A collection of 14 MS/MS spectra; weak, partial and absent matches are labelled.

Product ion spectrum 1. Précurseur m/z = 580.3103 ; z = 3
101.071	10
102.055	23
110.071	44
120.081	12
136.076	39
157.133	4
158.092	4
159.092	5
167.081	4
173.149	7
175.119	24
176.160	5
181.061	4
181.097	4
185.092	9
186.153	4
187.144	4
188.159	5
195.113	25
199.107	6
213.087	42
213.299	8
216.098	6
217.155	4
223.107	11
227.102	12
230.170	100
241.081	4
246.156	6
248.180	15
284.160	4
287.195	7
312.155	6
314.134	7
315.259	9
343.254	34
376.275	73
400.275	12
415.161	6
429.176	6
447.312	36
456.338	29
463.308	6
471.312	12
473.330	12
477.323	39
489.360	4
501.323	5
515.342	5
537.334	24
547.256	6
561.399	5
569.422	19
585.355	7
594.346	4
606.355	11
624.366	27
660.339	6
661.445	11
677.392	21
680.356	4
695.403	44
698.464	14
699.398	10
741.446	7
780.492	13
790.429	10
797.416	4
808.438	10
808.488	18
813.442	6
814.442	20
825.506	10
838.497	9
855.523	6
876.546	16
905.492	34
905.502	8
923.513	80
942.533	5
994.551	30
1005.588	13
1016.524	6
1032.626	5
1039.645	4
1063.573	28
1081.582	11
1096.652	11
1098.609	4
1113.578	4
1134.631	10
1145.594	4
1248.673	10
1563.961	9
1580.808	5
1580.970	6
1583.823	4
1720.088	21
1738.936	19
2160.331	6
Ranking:
1. [TMT6plex]-GIHSAIDASQTPDVV (high, 99%)
Explained peaks: tag ion = 230.170 | b7 = 923.513 | b5 = 695.403 | imm H = 110.071 | b8 = 994.551 | b9-H2O = 1063.573 | b4 = 624.366 | b3 = 537.334 | b5-H2O = 677.392 | b6 = 808.488 | a6 = 780.492 | b2 = 400.275 | b9 = 1081.582 | b4-H2O = 606.355 | imm Q = 101.071 | b7-H2O = 905.502 | b1 = 287.195 | internal TPD = 314.134 | internal PDV = 312.155 | y2 = 217.155

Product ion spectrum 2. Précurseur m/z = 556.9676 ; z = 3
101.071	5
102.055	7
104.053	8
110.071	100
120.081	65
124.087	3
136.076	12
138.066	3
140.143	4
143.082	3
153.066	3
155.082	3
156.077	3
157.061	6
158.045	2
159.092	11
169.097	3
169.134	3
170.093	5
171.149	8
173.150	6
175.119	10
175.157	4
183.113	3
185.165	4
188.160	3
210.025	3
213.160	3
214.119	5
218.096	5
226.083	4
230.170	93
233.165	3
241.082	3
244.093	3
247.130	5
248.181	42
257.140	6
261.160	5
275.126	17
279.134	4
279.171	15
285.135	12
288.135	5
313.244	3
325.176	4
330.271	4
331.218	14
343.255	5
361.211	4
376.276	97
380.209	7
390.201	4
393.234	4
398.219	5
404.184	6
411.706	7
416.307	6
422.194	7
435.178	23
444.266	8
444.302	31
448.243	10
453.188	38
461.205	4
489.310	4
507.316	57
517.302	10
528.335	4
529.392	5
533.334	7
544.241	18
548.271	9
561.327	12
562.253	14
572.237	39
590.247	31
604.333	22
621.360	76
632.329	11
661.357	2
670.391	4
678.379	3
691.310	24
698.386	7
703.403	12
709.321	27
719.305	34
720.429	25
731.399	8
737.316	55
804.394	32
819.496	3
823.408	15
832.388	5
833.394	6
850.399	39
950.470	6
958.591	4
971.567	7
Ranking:
1. EWHHFLVVNMK[TMT6plex] (high, 99%)
Explained peaks: imm H = 110.071 | y1 = 376.276 | tag ion = 230.170 | y3 = 621.360 | imm F = 120.081 | y2 = 507.316 | b5 = 737.316 | b6 = 850.399 | b4-H2O = 572.237 | b3 = 453.188 | b5-H2O = 719.305 | b4 = 590.247 | a5 = 709.321 | y4 = 720.429 | b3-H2O = 435.178 | y3-NH3 = 604.333 | internal HH = 275.126 | a4 = 562.253 | internal HF = 285.135 | y4-NH3 = 703.403 | imm W = 159.092 | imm M = 104.053 | internal HHF = 422.194 | a1 = 102.055 | internal HF-CO = 257.140 | internal HFL = 398.219 | b6-H2O = 832.388 | internal HH-CO = 247.130 | internal VN = 214.119 | a2 = 288.135 | internal FL = 261.160 | internal LV-CO = 185.165 | internal WHH = 461.205 | y5 = 819.496 | internal LV = 213.160 | internal FL-CO = 233.165

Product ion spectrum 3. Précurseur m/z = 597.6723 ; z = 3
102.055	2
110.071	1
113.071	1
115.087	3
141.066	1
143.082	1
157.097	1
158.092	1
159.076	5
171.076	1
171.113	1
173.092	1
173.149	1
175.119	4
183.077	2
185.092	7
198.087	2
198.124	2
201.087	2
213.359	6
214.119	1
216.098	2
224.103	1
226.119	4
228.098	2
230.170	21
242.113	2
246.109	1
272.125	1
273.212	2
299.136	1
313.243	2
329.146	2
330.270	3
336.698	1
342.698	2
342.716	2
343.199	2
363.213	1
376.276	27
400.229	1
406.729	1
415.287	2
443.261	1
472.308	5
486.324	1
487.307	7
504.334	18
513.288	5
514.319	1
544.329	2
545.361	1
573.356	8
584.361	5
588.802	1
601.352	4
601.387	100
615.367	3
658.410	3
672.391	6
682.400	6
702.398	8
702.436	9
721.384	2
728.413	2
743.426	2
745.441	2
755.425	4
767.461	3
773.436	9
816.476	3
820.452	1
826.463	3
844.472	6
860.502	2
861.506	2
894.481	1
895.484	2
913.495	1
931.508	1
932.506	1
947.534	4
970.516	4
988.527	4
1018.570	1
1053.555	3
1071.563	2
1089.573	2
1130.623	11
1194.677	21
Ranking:
1. TGGK[TMT6plex]EAASGTTPQK[TMT6plex] (high, 99%)
Explained peaks: y3 = 601.387 | y1 = 376.276 | tag ion = 230.170 | y2 = 504.334 | b6 = 773.436 | y4 = 702.436 | b4 = 573.356 | b5 = 702.398 | y2-NH3 = 487.307 | b7 = 844.472 | internal GGK[TMT6plex] = 472.308 | y3-NH3 = 584.361 | b2 = 159.076 | internal PQ = 226.119 | b9 = 988.527 | b6-H2O = 755.425 | y7 = 947.534 | internal GGK[TMT6plex]E = 601.352 | b9-H2O = 970.516 | b7-H2O = 826.463 | internal GK[TMT6plex]EA = 615.367 | a7 = 816.476 | internal AA-CO = 115.087 | a6 = 745.441 | internal SGT-H2O = 228.098 | internal GK[TMT6plex] = 415.287 | internal EA = 201.087 | internal GK[TMT6plex]E = 544.329 | internal PQ-CO = 198.124 | b3-H2O = 198.087 | b10 = 1089.573 | b10-H2O = 1071.563 | y6 13C = 861.506 | y6 = 860.502 | y4-H2O++ = 342.716 | imm E = 102.055 | b3 = 216.098 | internal EA-H2O = 183.077 | b5-H2O++ = 342.698 | b2-H2O = 141.066 | internal AA = 143.082 | y8 = 1018.570 | internal SGT = 246.109 | b8 13C = 932.506 | b8 = 931.508 | y2-H2O = 486.324 | internal EAA = 272.125 | a4 = 545.361 | b8-H2O = 913.495 | internal EA-CO = 173.092

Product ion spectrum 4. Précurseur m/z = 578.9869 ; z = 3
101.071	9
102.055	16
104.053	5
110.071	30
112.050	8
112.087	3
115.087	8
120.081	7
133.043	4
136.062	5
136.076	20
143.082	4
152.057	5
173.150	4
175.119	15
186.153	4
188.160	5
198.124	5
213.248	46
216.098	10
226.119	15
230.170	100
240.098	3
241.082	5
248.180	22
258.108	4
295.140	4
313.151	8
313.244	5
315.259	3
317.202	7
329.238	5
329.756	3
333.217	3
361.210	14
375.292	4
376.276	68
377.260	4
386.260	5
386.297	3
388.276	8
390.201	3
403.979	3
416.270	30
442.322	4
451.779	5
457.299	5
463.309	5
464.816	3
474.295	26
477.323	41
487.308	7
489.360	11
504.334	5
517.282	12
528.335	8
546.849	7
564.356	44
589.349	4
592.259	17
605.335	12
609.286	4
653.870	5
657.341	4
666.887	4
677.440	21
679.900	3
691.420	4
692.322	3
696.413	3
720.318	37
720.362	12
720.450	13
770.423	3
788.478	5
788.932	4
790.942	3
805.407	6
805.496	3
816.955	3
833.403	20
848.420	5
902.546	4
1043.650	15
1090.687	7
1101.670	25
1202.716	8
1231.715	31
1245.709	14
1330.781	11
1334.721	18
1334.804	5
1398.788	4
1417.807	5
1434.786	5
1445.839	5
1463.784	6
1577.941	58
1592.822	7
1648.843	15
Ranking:
1. [TMT6plex]-C[Carbamidomethyl]SN[Deamidated]QLPQSITK[TMT6plex] (fairly high, 95%)
Explained peaks: tag ion = 230.170 | y1 = 376.276 | y2 = 477.323 | b4 = 720.318 | y4 = 677.440 | b5 = 833.403 | b3 = 592.259 | imm Q = 101.071 | a5 = 805.407 | y6++ = 451.779 | y5-NH3 = 788.478 | y6 = 902.546 | imm C(cam) = 133.043 | y5 = 805.496 | b1 = 390.201 | a4 = 692.322

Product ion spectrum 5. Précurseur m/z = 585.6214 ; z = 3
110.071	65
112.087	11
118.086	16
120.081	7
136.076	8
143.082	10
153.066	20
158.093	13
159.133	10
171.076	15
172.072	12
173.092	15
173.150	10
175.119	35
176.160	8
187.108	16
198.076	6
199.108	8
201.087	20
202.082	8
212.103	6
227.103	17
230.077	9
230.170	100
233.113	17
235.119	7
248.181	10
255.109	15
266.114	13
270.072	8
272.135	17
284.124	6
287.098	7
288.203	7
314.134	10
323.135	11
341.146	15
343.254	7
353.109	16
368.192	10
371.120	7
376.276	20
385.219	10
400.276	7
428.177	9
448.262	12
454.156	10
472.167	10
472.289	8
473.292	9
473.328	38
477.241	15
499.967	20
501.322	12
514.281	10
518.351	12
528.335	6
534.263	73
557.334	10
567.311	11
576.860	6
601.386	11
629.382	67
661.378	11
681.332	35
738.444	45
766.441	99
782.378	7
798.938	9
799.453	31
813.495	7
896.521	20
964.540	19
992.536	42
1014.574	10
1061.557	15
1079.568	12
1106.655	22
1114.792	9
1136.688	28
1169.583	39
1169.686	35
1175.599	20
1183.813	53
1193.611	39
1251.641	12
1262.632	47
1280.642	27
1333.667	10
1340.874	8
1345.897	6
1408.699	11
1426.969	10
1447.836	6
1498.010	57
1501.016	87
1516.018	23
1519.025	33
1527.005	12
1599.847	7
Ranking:
1. [TMT6plex]-LGTQHPESNSAGNDV (high, 99%)
Explained peaks: tag ion = 230.170 | b5 = 766.441 | b4 = 629.382 | imm H = 110.071 | b10-H2O = 1262.632 | a5 = 738.444 | b7 = 992.536 | b9 = 1193.611 | a3 = 473.328 | b10 = 1280.642 | b9-H2O = 1175.599 | a7 = 964.540 | y2 = 233.113 | y1 = 118.086 | b8-H2O = 1061.557 | b3 = 501.322 | b8 = 1079.568 | b12 = 1408.699 | a4 = 601.386 | internal PES = 314.134 | b11-H2O = 1333.667 | internal PESN = 428.177 | b2 = 400.276 | b1 = 343.254 | internal GND = 287.098

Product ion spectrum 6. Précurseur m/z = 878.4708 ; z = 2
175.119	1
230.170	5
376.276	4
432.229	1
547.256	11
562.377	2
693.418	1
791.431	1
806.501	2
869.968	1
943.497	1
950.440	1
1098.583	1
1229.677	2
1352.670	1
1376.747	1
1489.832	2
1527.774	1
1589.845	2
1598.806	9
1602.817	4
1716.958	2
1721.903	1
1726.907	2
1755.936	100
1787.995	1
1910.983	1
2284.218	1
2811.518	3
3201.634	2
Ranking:
1. MLREYQELMSVK[TMT6plex] (fairly high, 90%)
Explained peaks: p = 1755.936 | tag ion = 230.170 | y1 = 376.276 | y3 = 562.377 | y5 = 806.501 | y4 = 693.418 | b7 = 950.440

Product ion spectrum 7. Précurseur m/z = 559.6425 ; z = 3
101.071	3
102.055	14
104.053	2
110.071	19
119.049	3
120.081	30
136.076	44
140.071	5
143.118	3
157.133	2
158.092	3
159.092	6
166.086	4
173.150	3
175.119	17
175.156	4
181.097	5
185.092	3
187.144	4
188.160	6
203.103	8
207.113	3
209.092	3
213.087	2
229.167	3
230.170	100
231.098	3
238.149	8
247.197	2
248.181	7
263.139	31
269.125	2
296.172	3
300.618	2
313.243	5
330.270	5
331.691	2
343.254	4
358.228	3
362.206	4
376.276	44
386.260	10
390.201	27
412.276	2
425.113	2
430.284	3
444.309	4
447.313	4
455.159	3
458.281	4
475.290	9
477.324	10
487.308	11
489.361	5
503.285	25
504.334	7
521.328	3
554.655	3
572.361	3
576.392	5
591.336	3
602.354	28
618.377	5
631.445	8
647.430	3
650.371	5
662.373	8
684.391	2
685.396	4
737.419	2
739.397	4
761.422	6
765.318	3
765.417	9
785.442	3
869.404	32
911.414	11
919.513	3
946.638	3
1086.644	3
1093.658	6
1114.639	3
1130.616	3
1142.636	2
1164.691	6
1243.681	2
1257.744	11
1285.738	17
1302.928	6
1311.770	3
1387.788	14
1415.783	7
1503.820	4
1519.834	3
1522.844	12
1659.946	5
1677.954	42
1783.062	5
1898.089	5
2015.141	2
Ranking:
1. [TMT6plex]-C[Carbamidomethyl]IVYYK[TMT6plex]EPF (high, 99%)
Explained peaks: tag ion = 230.170 | imm Y = 136.076 | y2 = 263.139 | imm F = 120.081 | b3 = 602.354 | b1 = 390.201 | b2 = 503.285 | b6 = 1285.738 | imm E = 102.055 | a6 = 1257.744 | a2 = 475.290 | b4 = 765.417 | internal YK[TMT6plex]E = 650.371 | y1 = 166.086 | a1 = 362.206 | internal YYK[TMT6plex] = 684.391 | a4 = 737.419

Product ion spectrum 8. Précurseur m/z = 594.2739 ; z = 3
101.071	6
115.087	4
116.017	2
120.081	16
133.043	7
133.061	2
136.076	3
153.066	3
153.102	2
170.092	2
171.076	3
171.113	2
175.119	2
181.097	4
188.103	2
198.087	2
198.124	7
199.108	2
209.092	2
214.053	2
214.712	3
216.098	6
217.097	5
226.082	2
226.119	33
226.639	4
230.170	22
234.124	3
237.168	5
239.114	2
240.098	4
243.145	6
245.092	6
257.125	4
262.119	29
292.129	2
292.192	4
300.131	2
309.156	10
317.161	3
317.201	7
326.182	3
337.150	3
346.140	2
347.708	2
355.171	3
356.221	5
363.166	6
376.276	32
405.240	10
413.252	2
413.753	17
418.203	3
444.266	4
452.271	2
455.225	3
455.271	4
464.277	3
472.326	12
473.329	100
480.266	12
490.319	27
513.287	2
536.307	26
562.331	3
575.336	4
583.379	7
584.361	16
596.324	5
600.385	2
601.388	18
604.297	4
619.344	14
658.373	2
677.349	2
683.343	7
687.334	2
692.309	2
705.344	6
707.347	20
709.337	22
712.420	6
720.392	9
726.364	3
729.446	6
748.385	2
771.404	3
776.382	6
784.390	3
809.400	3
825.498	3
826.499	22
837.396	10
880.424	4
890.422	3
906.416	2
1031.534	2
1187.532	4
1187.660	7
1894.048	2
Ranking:
1. [TMT6plex]-SYNN[Deamidated]QC[Carbamidomethyl]TM[Oxidation]C[Carbamidomethyl]K[TMT6plex] (medium, 75%)
2. [TMT6plex]-SYN[Deamidated]NQC[Carbamidomethyl]TM[Oxidation]C[Carbamidomethyl]K[TMT6plex] (very low, 25%)
The doubt is over which residue is modified.
Explained peaks, taking the likeliest candidate: y1 = 376.276 | y2 = 536.307 | b4 = 709.337 | tag ion = 230.170 | y3-CH4SO = 619.344 | b2 = 480.266 | b5 = 837.396 | y4-CH4SO = 720.392 | imm C(cam) = 133.043 | y3 = 683.343 | b1 = 317.201 | imm Q = 101.071 | y5-CH4SO = 880.424 | y4 = 784.390 | a5 = 809.400 | imm Y = 136.076 | b4-NH3 = 692.309 | a2 = 452.271

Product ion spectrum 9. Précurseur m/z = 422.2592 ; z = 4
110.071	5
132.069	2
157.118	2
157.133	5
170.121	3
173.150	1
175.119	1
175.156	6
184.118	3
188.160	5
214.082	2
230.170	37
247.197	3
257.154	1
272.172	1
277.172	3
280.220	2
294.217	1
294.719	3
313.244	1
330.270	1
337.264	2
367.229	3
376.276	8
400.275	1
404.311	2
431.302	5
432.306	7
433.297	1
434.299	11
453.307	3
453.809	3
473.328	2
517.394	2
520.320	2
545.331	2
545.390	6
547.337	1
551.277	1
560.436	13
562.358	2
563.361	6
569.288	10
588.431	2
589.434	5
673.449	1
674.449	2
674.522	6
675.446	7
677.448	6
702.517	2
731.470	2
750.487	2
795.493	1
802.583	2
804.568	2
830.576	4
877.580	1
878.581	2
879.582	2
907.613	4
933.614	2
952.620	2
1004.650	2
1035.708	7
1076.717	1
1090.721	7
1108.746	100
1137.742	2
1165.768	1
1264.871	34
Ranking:
1. [TMT6plex]-HSDLAEAK[TMT6plex]K[TMT6plex] (fairly high, 90%)
Explained peaks: tag ion = 230.170 | b3 = 569.288 | y1 = 376.276 | imm H = 110.071 | b1 = 367.229 | b1++ = 184.118 | y3 = 804.568 | y4 = 933.614 | y5 = 1004.650 | b3-H2O = 551.277

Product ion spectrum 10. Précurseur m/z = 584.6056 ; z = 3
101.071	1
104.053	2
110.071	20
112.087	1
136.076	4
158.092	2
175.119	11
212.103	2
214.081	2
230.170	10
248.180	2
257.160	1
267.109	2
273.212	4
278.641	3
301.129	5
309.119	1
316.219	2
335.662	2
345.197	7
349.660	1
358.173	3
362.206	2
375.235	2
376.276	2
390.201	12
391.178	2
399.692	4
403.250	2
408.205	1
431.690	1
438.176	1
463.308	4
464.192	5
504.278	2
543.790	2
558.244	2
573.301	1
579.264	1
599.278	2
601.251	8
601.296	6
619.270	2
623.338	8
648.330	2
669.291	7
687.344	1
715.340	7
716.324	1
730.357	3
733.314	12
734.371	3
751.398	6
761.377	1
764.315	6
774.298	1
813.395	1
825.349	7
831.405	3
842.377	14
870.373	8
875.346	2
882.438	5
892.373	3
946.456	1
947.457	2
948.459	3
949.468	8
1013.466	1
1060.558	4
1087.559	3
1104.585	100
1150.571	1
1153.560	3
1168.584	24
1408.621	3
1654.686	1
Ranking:
1. [TMT6plex]-N[Deamidated]GGC[Carbamidomethyl]NHMQC[Carbamidomethyl]SK[TMT6plex] (high, 99%)
Explained peaks: imm H = 110.071 | a6 = 842.377 | b5 = 733.314 | tag ion = 230.170 | b6 = 870.373 | y3 = 623.338 | b1 = 345.197 | y4 = 751.398 | y5 = 882.438 | y2 = 463.308 | y4-NH3 = 734.371 | b4 = 619.270 | y1 = 376.276 | imm M = 104.053 | imm Q = 101.071

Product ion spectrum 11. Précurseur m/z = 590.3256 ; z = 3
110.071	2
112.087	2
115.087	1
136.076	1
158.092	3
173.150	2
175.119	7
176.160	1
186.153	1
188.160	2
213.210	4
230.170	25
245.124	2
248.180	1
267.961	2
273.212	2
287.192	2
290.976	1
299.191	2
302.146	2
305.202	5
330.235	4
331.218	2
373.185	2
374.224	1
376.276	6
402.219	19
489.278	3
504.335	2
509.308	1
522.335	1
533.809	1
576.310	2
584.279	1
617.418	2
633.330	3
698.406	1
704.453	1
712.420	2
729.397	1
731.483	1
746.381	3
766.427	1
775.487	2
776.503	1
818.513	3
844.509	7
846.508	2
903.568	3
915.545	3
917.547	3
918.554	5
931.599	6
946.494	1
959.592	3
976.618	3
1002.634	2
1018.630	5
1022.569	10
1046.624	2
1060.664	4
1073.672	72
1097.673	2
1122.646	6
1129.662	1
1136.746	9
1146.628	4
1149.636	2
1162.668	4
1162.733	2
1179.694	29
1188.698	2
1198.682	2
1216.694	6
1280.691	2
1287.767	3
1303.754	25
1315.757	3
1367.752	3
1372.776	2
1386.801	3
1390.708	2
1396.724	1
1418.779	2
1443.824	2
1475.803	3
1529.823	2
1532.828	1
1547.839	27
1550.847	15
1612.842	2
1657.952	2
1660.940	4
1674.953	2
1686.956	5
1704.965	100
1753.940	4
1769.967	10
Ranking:
1. [TMT6plex]-GN[Deamidated]K[TMT6plex]SISM[Oxidation]SVAGSR (fairly high, 90%)
Explained peaks: y11-CH4SO = 1303.754 | tag ion = 230.170 | b2 = 402.219 | y1 = 175.119 | b8-CH4SO = 1216.694 | a5 = 931.599 | a6 = 1018.630 | b9-CH4SO = 1315.757 | y8-CH4SO = 746.381 | y11 = 1367.752 | a4 = 818.513 | b5 = 959.592 | y1-NH3 = 158.092 | y5 = 489.278 | b10-CH4SO = 1386.801 | y6 = 576.310 | b6 = 1046.624 | y4-NH3 = 373.185 | b1 = 287.192 | b8 = 1280.691 | y3-NH3 = 302.146 | y12-CH4SO = 1418.779 | y2-NH3 = 245.124 | b11-CH4SO = 1443.824 | b4 = 846.508 | imm R-NH3 = 112.087 | y10-CH4SO = 946.494 | a2 = 374.224 | b7-CH4SO = 1129.662 | a3 = 731.483

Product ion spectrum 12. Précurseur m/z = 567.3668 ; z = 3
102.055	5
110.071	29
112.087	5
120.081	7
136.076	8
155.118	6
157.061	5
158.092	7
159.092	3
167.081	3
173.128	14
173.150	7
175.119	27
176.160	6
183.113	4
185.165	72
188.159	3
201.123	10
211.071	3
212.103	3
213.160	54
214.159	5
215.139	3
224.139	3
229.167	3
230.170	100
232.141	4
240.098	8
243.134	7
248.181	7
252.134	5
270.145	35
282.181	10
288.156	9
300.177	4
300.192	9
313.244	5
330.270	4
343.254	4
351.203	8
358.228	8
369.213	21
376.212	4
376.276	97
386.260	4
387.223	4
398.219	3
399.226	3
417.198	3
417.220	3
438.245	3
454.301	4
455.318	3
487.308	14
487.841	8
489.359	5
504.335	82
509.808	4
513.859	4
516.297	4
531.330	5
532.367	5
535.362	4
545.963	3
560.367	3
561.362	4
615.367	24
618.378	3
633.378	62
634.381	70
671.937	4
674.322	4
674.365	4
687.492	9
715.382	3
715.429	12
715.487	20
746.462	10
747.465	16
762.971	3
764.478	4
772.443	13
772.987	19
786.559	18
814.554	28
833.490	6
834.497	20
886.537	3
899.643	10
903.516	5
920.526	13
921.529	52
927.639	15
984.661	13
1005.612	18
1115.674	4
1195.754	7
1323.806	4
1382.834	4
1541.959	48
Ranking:
1. [TMT6plex]-QK[TMT6plex]VLGPNQK[TMT6plex] at M+1 (high, 99%)
Explained peaks: tag ion = 230.170 | y1 = 376.276 | y2 = 504.335 | b3 = 814.554 | b2 = 715.487 | a3 = 786.559 | b4 = 927.639 | y2-NH3 = 487.308 | b5 = 984.661 | y5 = 772.443 | y4 = 715.429 | a4 = 899.643 | a2 = 687.492 | b1 = 358.228 | b7 = 1195.754 | p-NH3+++ = 561.362 | b8 = 1323.806 | y3 = 618.378 | b4-H2O++ = 455.318

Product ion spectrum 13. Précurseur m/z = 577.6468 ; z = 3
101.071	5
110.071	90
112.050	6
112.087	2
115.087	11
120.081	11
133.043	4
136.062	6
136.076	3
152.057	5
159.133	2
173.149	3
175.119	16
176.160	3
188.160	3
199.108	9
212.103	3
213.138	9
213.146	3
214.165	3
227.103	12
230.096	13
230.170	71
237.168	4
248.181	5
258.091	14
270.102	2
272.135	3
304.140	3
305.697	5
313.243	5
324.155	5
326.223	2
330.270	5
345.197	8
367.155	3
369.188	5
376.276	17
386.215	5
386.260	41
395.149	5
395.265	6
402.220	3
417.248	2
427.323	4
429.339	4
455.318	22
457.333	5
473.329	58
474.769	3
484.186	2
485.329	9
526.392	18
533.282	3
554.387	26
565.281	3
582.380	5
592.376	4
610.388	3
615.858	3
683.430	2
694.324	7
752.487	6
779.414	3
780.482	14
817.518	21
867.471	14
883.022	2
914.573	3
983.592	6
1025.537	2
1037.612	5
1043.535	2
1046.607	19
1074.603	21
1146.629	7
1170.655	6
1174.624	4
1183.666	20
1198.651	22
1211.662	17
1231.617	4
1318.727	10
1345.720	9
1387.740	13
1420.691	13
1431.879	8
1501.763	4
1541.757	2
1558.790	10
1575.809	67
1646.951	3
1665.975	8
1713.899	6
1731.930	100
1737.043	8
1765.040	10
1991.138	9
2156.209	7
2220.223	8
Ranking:
1. [TMT6plex]-DGYEFK[TMT6plex]FPNR (fairly high, 90%)
Explained peaks: tag ion = 230.170 | b6 = 1198.651 | y1 = 175.119 | imm F = 120.081 | b7 = 1345.720 | b1 = 345.197 | b4 = 694.324 | a6 = 1170.655 | y3-NH3 = 369.188 | y3 = 386.215 | y6 = 1037.612 | imm Y = 136.076 | b3 = 565.281 | y2-NH3 = 272.135 | b2 = 402.220 | y4 = 533.282 | imm R-NH3 = 112.087

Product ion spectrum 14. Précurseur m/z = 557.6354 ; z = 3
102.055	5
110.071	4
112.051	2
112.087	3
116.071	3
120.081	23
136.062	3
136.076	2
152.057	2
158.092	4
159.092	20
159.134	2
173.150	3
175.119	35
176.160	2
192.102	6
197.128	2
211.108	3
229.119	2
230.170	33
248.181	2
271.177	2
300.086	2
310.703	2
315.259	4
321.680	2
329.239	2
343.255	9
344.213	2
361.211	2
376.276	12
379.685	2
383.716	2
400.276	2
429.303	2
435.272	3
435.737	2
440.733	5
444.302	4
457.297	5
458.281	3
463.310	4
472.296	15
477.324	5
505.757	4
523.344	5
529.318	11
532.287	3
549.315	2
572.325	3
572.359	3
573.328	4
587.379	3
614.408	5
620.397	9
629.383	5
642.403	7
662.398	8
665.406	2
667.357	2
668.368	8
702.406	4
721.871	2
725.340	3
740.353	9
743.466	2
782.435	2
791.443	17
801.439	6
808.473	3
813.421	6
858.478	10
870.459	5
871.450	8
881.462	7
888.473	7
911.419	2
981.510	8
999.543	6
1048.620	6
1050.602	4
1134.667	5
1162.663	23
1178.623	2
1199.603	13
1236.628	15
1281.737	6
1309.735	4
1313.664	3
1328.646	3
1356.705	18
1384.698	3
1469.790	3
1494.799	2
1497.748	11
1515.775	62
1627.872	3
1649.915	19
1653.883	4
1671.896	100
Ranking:
1. [TMT6plex]-LEGLTDEINFLR + a sodium ion in place of a proton (+21.982 Da) (site open) (fairly high, 90%)
Explained peaks: y1 = 175.119 | tag ion = 230.170 | imm F = 120.081 | y6 = 791.443 | b9 = 1236.628 | b2 = 472.296 | y10 = 1199.603 | b3 = 529.318 | b1 = 343.255 | y5 = 662.398 | b4 = 642.403 | a4 = 614.408 | imm E = 102.055 | y1-NH3 = 158.092 | a2 = 444.302 | a1 = 315.259 | y11 = 1328.646 | imm R-NH3 = 112.087 | y4-NH3 = 532.287 | y3 = 435.272 | y7-NH3 = 911.419 | y4 = 549.315 | y2-NH3 = 271.177

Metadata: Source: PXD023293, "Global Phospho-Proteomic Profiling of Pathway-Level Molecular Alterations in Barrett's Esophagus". The sample comes from Homo sapiens. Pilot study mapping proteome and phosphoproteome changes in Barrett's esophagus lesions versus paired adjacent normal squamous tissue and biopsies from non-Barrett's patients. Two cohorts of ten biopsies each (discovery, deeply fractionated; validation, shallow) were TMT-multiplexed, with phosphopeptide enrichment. The peptides result from digestion with trypsin. Spectra were acquired on Q Exactive HF-X. The software merged each recognised isotope cluster into one peak at charge 1.